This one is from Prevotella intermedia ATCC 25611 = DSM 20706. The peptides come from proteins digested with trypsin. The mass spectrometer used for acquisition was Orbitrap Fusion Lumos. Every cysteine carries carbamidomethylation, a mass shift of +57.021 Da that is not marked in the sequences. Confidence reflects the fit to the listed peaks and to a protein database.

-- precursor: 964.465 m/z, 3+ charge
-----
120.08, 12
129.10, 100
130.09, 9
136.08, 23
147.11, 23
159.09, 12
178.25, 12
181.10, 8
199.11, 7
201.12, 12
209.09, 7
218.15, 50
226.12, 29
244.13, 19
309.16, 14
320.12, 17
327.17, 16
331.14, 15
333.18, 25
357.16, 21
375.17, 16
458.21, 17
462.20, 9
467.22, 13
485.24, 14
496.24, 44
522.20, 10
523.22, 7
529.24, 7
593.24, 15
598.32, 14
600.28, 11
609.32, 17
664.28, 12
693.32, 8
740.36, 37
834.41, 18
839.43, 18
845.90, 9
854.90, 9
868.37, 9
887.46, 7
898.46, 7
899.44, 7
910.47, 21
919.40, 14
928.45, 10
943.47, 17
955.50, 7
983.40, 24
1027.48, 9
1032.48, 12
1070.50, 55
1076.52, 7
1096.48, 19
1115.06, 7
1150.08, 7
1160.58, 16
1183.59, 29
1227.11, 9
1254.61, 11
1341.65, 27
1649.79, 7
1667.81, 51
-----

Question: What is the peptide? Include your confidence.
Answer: DKMM[+15.9949]AAGFDIKPTQSAICAVMLYDAK [99%]

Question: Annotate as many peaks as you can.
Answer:
* 120.08 = imm F
* 129.10 = y1-H2O
* 130.09 = y1-NH3
* 136.08 = imm Y
* 147.11 = y1
* 181.10 = int. PT-H2O
* 199.11 = int. PT
* 201.12 = y2-NH3
* 218.15 = y2
* 226.12 = b2-H2O
* 244.13 = b2
* 309.16 = int. PTQ-H2O
* 320.12 = int. GFD
* 327.17 = int. PTQ
* 331.14 = int. CAV
* 333.18 = y3
* 357.16 = b3-H2O
* 375.17 = b3
* 458.21 = b4-CH4SO
* 485.24 = int. PTQSA
* 496.24 = y4
* 522.20 = b4
* 523.22 = int. MLYD
* 529.24 = b5-CH4SO
* 593.24 = b5
* 598.32 = int. PTQSAI
* 600.28 = b6-CH4SO
* 609.32 = y5
* 664.28 = b6
* 740.36 = y6
* 834.41 = y15^2+
* 839.43 = y7
* 845.90 = b16-H2O^2+
* 854.90 = b16^2+
* 868.37 = b8
* 898.46 = y16^2+
* 910.47 = y8
* 919.40 = b9-CH4SO
* 983.40 = b9
* 1032.48 = b10-CH4SO
* 1070.50 = y9
* 1076.52 = b20^2+
* 1096.48 = b10
* 1150.08 = y21^2+
* 1160.58 = b11-CH4SO
* 1183.59 = y10
* 1254.61 = y11
* 1341.65 = y12
* 1649.79 = y15-H2O
* 1667.81 = y15

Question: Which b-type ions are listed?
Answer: b2, b3, b4, b5, b6, b8, b9, b10, b16 and b20.

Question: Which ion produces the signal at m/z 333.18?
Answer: m/z: 333.18 | Ion: y3 | Description: the last 3 residues (DAK), charge 1+

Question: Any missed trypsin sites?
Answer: 1 altogether: after K2.

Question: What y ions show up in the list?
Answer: y1, y2, y3, y4, y5, y6, y7, y8, y9, y10, y11, y12, y15, y16 and y21.